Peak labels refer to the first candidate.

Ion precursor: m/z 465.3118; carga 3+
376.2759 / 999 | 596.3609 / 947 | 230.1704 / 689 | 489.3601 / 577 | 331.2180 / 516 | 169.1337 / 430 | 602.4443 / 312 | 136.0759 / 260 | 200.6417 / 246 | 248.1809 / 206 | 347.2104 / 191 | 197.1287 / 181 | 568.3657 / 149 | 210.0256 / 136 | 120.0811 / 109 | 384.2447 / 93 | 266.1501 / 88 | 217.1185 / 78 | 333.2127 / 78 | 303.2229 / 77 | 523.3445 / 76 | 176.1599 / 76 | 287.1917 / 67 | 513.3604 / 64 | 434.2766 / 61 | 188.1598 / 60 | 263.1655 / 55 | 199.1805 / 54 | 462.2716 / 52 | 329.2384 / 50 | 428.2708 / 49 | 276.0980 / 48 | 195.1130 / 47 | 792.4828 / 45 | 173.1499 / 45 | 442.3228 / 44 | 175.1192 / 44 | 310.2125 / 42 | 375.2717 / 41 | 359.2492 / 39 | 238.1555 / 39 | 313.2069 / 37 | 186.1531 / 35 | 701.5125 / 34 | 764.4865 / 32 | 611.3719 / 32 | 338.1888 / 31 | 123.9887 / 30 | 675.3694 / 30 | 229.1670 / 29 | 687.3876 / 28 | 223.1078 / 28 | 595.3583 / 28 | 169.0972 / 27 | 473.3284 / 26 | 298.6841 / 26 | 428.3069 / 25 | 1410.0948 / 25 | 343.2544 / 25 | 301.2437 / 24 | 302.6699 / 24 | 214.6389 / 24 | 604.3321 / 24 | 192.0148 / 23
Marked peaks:
- y1+, 376.2759
- b4+, 596.3609
- tag ion, 230.1704
- y2+, 489.3601
- b1+, 331.2180
- int PV-CO, 169.1337
- y3+, 602.4443
- int PV, 197.1287
- a4+, 568.3657
- int PPA, 266.1501
- a1+, 303.2229
- int PPAPV, 462.2716
- b2+, 428.2708
- int PP, 195.1130
- b6+, 792.4828
- int PVL, 310.2125
- y1-NH3+, 359.2492
- y4+, 701.5125
- a6+, 764.4865
- int PA, 169.0972
Peptide call: [TMT6plex]-TPPAPVLLK[TMT6plex]
Conf.: 0.99
Calculated monoisotopic mass: 1392.9110 Da
Bonds covered: 7 of 8
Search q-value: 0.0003
Precursor neutral mass: 1392.914 Da
Residues whose order the peaks leave open: P3-A4

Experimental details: The peptides result from digestion with trypsin. Data were collected with HCD fragmentation on Q Exactive HF.